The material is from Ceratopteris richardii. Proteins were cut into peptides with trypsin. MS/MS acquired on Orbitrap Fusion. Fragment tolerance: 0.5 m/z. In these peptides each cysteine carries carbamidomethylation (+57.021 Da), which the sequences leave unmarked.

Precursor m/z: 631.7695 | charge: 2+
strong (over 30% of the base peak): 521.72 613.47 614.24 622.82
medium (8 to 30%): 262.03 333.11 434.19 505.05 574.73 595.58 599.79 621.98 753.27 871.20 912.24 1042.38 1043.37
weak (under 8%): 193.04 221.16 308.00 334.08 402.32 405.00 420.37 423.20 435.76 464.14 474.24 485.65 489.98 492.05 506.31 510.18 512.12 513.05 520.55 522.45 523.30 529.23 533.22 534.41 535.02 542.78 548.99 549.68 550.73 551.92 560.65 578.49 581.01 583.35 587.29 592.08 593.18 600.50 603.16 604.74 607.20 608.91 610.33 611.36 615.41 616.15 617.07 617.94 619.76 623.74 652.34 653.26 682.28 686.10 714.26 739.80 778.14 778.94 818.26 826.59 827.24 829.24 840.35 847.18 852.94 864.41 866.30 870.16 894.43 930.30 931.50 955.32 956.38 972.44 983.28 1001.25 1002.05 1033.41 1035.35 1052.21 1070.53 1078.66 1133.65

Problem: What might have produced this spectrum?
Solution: GYSDSTM[+15.9949]ATASR
Est. probability: 99%

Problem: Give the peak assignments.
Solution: 193.04 a2 | 262.03 y2 | 308.00 b3 | 333.11 y3 | 405.00 b4-H2O | 434.19 y4 | 492.05 b5-H2O | 505.05 y5 | 510.18 b5 | 521.72 y10++ | 622.82 precursor-H2O++ | 753.27 y7 | 829.24 b8 | 840.35 y8 | 912.24 b9-H2O | 930.30 b9 | 955.32 y9 | 983.28 b10-H2O | 1001.25 b10 | 1042.38 y10 | 1043.37 y10 M+1

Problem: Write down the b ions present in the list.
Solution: b3, b5, b8, b9 and b10.

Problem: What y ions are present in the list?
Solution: y2, y3, y4, y5, y7, y8, y9 and y10.

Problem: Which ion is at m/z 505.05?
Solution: It is y5 at m/z 505.05: the last 5 residues (ATASR), charge 1+.

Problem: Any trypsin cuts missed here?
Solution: Zero.